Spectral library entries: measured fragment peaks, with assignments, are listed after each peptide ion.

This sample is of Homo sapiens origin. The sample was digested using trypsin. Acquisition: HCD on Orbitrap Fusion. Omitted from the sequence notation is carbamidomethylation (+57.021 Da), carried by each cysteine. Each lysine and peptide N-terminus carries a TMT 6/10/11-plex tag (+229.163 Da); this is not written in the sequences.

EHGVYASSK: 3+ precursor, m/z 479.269
136.075 100 imm(Y)
147.112 5
158.092 7
173.150 9
175.119 13
175.154 8
188.159 7
200.140 4
207.113 13
226.279 19
229.166 8
230.170 82 cleaved tag
234.642 46
248.639 78 b2^2
263.153 18
273.212 19
277.149 88 b3^2
301.205 20
312.687 46
326.683 22 b4^2
331.217 6 a1
344.742 10
358.740 19
359.211 20 b1
376.276 29 y1
376.328 5
394.218 4
395.222 5
401.284 9
414.782 4
415.279 9
425.419 4
433.297 15
447.235 5
463.308 28 y2
465.806 15
468.276 4 a2
474.325 8
496.268 18 b2
525.299 5 a3
532.330 5 y3-H2O
550.338 57 y3
553.292 86 b3
560.333 5
603.363 5 y4-H2O
621.375 38 y4
624.370 22 a4
651.359 5
652.360 39 b4
657.387 4
658.397 6
659.390 40
684.425 6
730.429 7
741.451 11
784.440 22 y5
800.500 6
801.504 22
802.477 26
804.487 14
815.418 5 b5
1049.076 4
1128.584 4
Estimated probability: 99%